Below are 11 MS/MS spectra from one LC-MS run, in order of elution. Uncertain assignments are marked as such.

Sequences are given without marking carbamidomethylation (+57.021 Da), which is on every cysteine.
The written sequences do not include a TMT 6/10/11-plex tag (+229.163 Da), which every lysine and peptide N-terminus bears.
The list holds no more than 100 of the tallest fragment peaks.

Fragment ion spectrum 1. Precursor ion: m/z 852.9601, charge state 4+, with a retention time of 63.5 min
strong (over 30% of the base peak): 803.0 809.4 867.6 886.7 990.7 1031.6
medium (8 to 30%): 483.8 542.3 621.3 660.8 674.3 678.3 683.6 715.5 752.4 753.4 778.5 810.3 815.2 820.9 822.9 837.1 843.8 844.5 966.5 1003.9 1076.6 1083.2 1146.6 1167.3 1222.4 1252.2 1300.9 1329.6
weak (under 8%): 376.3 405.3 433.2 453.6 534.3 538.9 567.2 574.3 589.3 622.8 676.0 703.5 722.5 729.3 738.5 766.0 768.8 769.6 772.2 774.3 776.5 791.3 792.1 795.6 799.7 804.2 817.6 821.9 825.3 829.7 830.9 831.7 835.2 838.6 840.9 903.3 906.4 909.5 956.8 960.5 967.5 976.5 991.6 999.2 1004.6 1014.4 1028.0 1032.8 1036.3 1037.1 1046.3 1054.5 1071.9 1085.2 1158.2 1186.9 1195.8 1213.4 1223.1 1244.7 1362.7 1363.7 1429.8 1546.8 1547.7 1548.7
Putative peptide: GPTGPIGPP[Oxidation]GPAGQP[Oxidation]GDKGEGGAP[Oxidation]GLP[Oxidation]GIAGPR
Conf.: 0.35
Runners-up: none in contention
Fragment annotation: 483.8 is y10++, 542.3 is b4+, 621.3 is b5-H2O+, 660.8 is y19+++, 683.6 is y7+, 715.5 is b14++, 752.4 is b6+, 753.4 is b6+ isotope, 778.5 is y8-H2O+ or y23+++, 809.4 is b7+, 810.3 is b7+ isotope, 867.6 is y26+++, 886.7 is y27+++, 906.4 is b8+, 966.5 is y10+, 967.5 is y10+ isotope, 990.7 is y19++, 1054.5 is y20++, 1076.6 is b10+, 1083.2 is y21++, 1167.3 is y23++, 1195.8 is y24++, 1222.4 is b23++, 1244.7 is b12+, 1252.2 is y25++, 1300.9 is y26++, 1329.6 is y27++, 1429.8 is b14+

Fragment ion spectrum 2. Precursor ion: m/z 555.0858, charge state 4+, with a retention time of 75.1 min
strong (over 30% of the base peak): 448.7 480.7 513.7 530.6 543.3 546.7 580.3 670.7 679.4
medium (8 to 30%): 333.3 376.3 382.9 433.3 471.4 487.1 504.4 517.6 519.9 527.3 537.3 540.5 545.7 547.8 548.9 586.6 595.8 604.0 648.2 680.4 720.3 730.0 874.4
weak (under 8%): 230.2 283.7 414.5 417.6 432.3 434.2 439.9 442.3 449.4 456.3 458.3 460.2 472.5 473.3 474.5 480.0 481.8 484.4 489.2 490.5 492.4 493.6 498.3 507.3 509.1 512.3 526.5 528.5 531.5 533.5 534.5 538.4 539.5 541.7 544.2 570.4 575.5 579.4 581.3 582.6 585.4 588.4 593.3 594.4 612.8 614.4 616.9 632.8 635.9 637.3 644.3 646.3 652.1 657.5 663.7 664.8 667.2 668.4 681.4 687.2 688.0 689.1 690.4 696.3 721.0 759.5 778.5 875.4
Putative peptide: unidentified

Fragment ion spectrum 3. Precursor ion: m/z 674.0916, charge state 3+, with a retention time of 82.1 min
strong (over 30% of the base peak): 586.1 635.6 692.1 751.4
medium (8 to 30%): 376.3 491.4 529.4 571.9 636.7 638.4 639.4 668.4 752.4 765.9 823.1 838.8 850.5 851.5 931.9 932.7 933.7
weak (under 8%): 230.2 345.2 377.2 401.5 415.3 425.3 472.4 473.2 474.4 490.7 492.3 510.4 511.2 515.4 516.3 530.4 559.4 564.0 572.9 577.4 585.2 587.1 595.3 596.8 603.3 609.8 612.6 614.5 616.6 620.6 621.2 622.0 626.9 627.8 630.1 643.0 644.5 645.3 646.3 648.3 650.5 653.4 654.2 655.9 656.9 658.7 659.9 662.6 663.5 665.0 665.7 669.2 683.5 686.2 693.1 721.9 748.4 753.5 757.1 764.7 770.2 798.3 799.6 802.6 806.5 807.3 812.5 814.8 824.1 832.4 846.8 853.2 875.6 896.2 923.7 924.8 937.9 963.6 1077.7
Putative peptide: not identified

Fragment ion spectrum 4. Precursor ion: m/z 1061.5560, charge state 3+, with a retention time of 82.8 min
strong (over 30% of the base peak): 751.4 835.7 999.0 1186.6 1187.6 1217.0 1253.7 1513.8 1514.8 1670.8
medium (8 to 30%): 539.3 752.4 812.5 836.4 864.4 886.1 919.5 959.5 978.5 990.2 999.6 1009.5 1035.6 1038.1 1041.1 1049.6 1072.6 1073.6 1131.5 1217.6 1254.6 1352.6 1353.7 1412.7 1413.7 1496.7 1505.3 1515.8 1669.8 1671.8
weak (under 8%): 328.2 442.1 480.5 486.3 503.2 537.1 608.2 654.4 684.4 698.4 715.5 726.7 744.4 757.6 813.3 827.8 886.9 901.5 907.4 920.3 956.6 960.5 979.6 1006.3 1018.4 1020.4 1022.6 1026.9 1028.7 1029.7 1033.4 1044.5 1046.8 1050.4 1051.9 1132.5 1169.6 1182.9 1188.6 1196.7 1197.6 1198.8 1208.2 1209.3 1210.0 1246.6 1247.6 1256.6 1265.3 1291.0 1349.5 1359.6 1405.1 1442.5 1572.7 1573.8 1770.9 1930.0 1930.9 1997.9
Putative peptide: QQPTQFINPETPGYVGFANLPN[Deamidated]QVHR
Conf.: 0.85
Runners-up: none in contention
Explained intensity: 69% | Source protein: Septin-2 (SEPTIN2, Q15019)
Fragment annotation: 486.3 is b2+, 539.3 is y4+, 654.4 is y5+, 684.4 is b4+, 751.4 is y6+, 752.4 is y6+ isotope, 812.5 is b5+, 813.3 is b5+ isotope, 835.7 is y15++, 864.4 is y7+, 886.1 is y16++, 956.6 is b15-H2O++, 959.5 is b6+, 978.5 is y8+, 979.6 is y8+ isotope, 990.2 is y18-H2O++, 999.0 is y18++, 1049.6 is y9+, 1072.6 is b7+, 1073.6 is b7+ isotope, 1169.6 is b8-NH3+, 1186.6 is b8+, 1187.6 is b8+ isotope, 1196.7 is y10+, 1197.6 is y10+ isotope, 1217.0 is b20++, 1253.7 is y11+, 1254.6 is y11+ isotope, 1265.3 is b21++, 1352.6 is y12+, 1353.7 is y12+ isotope, 1412.7 is b10+, 1413.7 is y25++, 1496.7 is b11-NH3+ or b25-NH3++, 1513.8 is b11+, 1514.8 is b11+ isotope, 1572.7 is y14+, 1573.8 is y14+ isotope, 1669.8 is y15+, 1770.9 is y16+, 1930.0 is b15+, 1930.9 is b15+ isotope

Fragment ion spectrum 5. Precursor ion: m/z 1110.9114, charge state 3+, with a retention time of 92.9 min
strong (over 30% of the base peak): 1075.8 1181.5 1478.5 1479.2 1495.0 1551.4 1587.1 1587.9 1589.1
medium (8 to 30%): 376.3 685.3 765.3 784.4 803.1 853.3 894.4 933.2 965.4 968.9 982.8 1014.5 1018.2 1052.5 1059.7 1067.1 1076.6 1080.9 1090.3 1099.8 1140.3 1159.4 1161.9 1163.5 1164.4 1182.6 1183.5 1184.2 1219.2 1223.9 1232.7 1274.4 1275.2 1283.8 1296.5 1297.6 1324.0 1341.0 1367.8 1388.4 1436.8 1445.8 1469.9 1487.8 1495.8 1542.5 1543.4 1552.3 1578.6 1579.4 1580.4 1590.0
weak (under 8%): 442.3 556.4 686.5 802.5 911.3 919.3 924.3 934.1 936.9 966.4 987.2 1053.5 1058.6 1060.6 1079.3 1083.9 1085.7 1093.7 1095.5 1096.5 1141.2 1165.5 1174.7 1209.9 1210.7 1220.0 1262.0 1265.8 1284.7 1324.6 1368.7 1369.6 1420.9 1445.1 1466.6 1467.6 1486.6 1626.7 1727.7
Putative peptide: unknown

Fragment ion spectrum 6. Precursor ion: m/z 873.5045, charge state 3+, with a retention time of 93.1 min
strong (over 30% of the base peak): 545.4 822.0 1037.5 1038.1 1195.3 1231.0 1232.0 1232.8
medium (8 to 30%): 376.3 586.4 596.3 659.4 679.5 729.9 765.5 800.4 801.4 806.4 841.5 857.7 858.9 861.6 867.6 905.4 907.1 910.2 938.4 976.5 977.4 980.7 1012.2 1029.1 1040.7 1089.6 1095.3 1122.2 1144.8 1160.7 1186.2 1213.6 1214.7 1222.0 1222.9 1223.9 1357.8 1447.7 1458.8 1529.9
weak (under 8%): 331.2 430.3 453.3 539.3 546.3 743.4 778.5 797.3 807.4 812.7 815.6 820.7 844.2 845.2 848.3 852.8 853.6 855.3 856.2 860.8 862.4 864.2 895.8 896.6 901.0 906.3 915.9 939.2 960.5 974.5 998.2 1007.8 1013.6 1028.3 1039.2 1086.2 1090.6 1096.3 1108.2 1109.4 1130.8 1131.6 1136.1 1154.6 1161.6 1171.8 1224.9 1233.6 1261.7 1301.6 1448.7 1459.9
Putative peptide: TVDNFVALATGE[Methyl]KGFGYK
Conf.: 0.85
Runners-up: none in contention
Explained intensity: 49% | Source protein: Peptidyl-prolyl cis-trans isomerase B (PPIB, P23284)
Fragment annotation: 331.2 is b1+, 376.3 is y1+, 430.3 is b2+, 539.3 is y2+, 545.4 is b3+, 546.3 is b3+ isotope, 596.3 is y3+, 659.4 is b4+, 679.5 is y8++, 729.9 is y9++, 743.4 is y4+, 765.5 is y10++, 800.4 is y5+, 801.4 is y5+ isotope, 806.4 is b5+, 807.4 is b5+ isotope, 822.0 is y11++, 857.7 is y12++, 867.6 is p-H2O+++, 905.4 is b6+, 906.3 is b6+ isotope, 907.1 is y13++, 910.2 is b13++, 938.4 is b14++, 976.5 is b7+, 977.4 is b7+ isotope, 980.7 is y14++, 1012.2 is b15++, 1029.1 is y15-NH3++ or y15-H2O++, 1037.5 is y15++, 1040.7 is b16++, 1089.6 is b8+, 1090.6 is b8+ isotope, 1095.3 is y16++, 1122.2 is b17++, 1144.8 is y17++, 1160.7 is b9+, 1161.6 is b9+ isotope, 1261.7 is b10+, 1301.6 is b11-NH3+, 1357.8 is y8+, 1458.8 is y9+, 1459.9 is y9+ isotope, 1529.9 is y10+

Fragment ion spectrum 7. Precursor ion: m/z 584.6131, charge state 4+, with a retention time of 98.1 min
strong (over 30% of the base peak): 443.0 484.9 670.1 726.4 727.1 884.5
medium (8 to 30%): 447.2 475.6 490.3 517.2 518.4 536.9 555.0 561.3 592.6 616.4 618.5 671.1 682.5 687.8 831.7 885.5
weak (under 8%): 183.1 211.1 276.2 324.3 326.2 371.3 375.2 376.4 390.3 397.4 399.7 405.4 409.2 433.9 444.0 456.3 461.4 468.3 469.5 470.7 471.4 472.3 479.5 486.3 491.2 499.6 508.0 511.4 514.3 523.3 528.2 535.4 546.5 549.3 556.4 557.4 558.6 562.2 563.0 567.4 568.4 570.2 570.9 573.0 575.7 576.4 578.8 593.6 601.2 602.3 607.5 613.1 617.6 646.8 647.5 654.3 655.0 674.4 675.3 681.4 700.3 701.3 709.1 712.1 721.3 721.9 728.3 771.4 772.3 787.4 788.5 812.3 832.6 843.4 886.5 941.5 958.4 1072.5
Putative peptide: KE[Methyl]GGLGPLNIPLLADVTR
Conf.: 0.80
Runners-up: none in contention
Fragment annotation: 443.0 is y8++, 490.3 is y4+, 491.2 is y4+ isotope, 561.3 is y5+, 562.2 is y5+ isotope, 670.1 is b9++, 674.4 is y6+, 675.3 is y6+ isotope, 726.4 is b10++, 831.7 is b12++, 884.5 is y8+, 885.5 is y8+ isotope

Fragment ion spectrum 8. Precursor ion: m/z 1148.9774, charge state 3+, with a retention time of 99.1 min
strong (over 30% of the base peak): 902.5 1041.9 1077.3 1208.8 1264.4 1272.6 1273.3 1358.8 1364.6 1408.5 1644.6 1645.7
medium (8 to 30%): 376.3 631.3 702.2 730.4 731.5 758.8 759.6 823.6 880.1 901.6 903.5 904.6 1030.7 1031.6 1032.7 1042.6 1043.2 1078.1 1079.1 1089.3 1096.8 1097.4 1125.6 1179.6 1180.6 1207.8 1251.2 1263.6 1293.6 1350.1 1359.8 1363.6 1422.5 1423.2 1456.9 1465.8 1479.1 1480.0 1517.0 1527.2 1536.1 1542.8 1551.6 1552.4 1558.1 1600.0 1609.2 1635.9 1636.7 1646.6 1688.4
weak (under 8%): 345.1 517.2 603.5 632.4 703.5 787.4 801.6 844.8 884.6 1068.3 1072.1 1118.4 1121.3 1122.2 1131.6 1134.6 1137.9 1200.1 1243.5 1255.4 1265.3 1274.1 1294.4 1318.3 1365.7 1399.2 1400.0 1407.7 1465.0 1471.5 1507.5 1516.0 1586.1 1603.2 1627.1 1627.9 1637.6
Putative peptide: DATNVGDEGGFAPNILE[Methyl]NKEGLELLK
Conf.: 0.50
Runners-up: DATNVGDEGGFAPNILENKE[Methyl]GLELLK, 0.30
Positional isomers that this scan does not fully resolve.
Fragment annotation under the best match: 345.1 is b1+, 376.3 is y1+, 517.2 is b3+, 631.3 is b4+, 632.4 is b4+ isotope, 730.4 is b5+, 787.4 is b6+, 901.6 is y6+, 902.5 is b7+, 903.5 is b7+ isotope, 1030.7 is y7+, 1031.6 is b8+, 1032.7 is b8+ isotope, 1041.9 is y14++, 1068.3 is y15-H2O++, 1077.3 is y15++, 1179.6 is y17++, 1207.8 is y18++, 1272.6 is b20++ or y19++, 1363.6 is b12+, 1407.7 is y22++, 1422.5 is b23++, 1465.0 is y23++, 1479.1 is b24++, 1627.1 is y10-H2O+, 1627.9 is y10-NH3+

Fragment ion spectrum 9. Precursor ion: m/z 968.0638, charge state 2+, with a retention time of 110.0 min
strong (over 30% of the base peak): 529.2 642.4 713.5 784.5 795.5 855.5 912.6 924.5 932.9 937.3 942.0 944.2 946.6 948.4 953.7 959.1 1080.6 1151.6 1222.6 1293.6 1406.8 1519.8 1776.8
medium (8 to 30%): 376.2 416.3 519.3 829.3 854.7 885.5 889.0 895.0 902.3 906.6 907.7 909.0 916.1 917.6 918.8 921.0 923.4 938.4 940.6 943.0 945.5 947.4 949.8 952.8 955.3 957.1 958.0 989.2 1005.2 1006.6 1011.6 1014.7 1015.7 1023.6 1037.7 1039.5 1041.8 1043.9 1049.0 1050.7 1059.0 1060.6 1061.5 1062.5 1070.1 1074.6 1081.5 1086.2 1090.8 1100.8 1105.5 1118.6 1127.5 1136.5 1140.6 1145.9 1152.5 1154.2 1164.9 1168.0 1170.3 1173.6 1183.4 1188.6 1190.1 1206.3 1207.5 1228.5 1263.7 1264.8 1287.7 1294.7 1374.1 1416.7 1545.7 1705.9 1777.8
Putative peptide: WLLAAAGVEFEE[Methyl]K
Conf.: 0.90
Runners-up: none in contention
Explained intensity: 43%
Fragment annotation: 376.2 is y1+, 416.3 is b1+, 519.3 is y2+, 529.2 is b2+, 642.4 is b3+, 713.5 is b4+, 784.5 is b5+, 795.5 is y4+, 855.5 is b6+, 912.6 is b7+, 924.5 is y5+, 959.1 is p-H2O++, 1006.6 is y6-NH3+, 1011.6 is b8+, 1023.6 is y6+, 1062.5 is y7-H2O+, 1080.6 is y7+, 1081.5 is y7+ isotope, 1140.6 is b9+, 1151.6 is y8+, 1152.5 is y8+ isotope, 1222.6 is y9+, 1287.7 is b10+, 1293.6 is y10+, 1294.7 is y10+ isotope, 1406.8 is y11+, 1416.7 is b11+, 1519.8 is y12+

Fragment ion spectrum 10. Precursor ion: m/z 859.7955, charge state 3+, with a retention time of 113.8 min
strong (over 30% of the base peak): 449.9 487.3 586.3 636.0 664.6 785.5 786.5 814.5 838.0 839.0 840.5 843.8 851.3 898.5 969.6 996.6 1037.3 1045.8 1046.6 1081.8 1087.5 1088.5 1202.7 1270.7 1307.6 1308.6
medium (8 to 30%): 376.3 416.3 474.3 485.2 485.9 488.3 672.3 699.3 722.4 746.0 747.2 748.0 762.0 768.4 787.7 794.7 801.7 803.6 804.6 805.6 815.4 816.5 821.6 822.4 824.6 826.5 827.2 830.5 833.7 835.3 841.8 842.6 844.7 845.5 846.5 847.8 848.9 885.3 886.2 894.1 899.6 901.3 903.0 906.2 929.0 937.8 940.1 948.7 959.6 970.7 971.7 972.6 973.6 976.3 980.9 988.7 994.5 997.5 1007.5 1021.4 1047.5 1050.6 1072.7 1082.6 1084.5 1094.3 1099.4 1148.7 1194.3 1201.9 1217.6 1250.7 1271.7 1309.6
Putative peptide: MLPTIIADN[Deamidated]AGYDSADLVAQLR
Conf.: 0.95
Runners-up: none in contention
Explained intensity: 38% | Source protein: T-complex protein 1 subunit beta (CCT2, P78371)
Fragment annotation: 416.3 is y3+, 474.3 is b2+, 487.3 is y4+, 488.3 is y4+ isotope, 586.3 is y5+, 664.6 is b11++, 672.3 is b4+, 746.0 is b12++, 785.5 is b5+, 803.6 is b13++, 814.5 is y7+, 815.4 is y7+ isotope, 838.0 is b14-H2O++, 840.5 is y16++, 898.5 is b6+, 899.6 is b6+ isotope, 940.1 is b16++, 969.6 is b7+, 970.7 is b7+ isotope, 972.6 is y9+, 973.6 is y9+ isotope, 996.6 is b17++, 1081.8 is b19++, 1087.5 is y10+, 1250.7 is y11+, 1270.7 is b10+, 1271.7 is b10+ isotope, 1307.6 is y12+, 1308.6 is y12+ isotope

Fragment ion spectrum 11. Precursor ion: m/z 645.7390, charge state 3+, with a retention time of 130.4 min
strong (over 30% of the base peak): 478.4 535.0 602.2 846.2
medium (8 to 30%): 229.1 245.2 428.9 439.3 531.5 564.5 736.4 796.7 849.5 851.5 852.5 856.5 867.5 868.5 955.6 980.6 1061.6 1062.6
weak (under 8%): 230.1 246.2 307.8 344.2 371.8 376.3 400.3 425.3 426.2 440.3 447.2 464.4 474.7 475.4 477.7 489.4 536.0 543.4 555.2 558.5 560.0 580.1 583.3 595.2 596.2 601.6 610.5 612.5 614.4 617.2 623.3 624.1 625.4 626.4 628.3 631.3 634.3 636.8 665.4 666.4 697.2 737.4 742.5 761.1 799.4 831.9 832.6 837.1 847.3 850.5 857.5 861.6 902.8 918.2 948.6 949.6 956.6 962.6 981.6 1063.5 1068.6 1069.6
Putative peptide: VTIAQGGVLPNIQAVLL
Conf.: 0.90
Runners-up: none in contention
Explained intensity: 50%
Fragment annotation: 245.2 is y2+, 428.9 is b7++, 478.4 is b8++, 535.0 is b9++, 742.5 is b5+, 761.1 is b13++, 796.7 is b14++, 846.2 is b15++, 856.5 is b7+, 857.5 is b7+ isotope, 867.5 is y8+, 868.5 is y8+ isotope, 955.6 is b8+, 956.6 is b8+ isotope, 980.6 is y9+, 981.6 is y9+ isotope, 1068.6 is b9+, 1069.6 is b9+ isotope

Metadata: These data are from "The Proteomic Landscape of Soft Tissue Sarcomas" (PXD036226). Sampled organism(s): Homo sapiens. Experimental condition: material: formalin-fixed paraffin-embedded tumour tissue; clinical group: soft tissue sarcoma; mixed: 10 sarcoma patient samples plus pooled reference; fraction: high-pH fraction 04. Peptides were produced with trypsin as the protease. Which instrument and fragmentation? Orbitrap Fusion Lumos and CID. The fragment scans are low resolution (about ±0.5 m/z).